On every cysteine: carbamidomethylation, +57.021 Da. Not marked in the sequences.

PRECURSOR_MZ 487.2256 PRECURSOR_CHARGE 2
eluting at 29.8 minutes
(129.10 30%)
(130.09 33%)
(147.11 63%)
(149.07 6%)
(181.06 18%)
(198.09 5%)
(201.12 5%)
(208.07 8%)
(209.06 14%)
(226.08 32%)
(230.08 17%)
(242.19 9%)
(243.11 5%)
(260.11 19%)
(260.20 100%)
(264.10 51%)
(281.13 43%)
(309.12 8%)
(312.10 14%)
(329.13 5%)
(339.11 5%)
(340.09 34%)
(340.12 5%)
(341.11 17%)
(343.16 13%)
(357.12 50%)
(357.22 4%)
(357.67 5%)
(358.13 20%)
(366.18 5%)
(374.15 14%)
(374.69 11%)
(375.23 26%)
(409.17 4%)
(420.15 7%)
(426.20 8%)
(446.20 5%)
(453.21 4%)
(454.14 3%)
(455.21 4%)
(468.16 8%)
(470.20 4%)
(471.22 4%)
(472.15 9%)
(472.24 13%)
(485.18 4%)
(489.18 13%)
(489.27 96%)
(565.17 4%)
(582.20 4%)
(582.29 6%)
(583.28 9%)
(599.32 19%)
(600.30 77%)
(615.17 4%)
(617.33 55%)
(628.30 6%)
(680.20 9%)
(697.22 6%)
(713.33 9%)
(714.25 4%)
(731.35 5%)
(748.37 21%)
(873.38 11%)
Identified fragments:
147.11: y1 +K
260.20: y2 +I
375.23: y3 +D
489.27: y4 +N
617.33: y5 +Q
748.37: y6 +M
374.69: y6 2+
226.08: b2 +(pyro)-QN
357.12: b3 +M
485.18: b4 +Q
714.25: b6 +ND
129.10: y1-H2O
130.09: y1-NH3
242.19: y2-H2O
357.22: y3-H2O
472.24: y4-NH3
599.32: y5-H2O
600.30: y5-NH3
731.35: y6-NH3
366.18: y6-NH3 2+
208.07: b2-H2O
209.06: b2-NH3
339.11: b3-H2O
340.09: b3-NH3
468.16: b4-NH3
582.20: b5-NH3
697.22: b6-NH3
198.09: a2
329.13: a3
230.08: int ND
243.11: int QN
260.11: int MQ
343.16: int NDI
358.13: int QND
374.15: int NMQ
471.22: int QNDI
489.18: int MQND
Call: (pyro)-QNMQNDIK
Probability correct: 99%
Modifications: cyclisation to pyroglutamate on the N-terminus | Precursor mass error: +3.2 ppm | Intensity explained: 75% | Bond coverage: 6 of 7 | Protein's organism: Homo sapiens | Precursor neutral mass: 972.437 Da

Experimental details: The sample comes from Homo sapiens. Peptides were produced with trypsin as the protease. For these spectra the fragmentation method was HCD.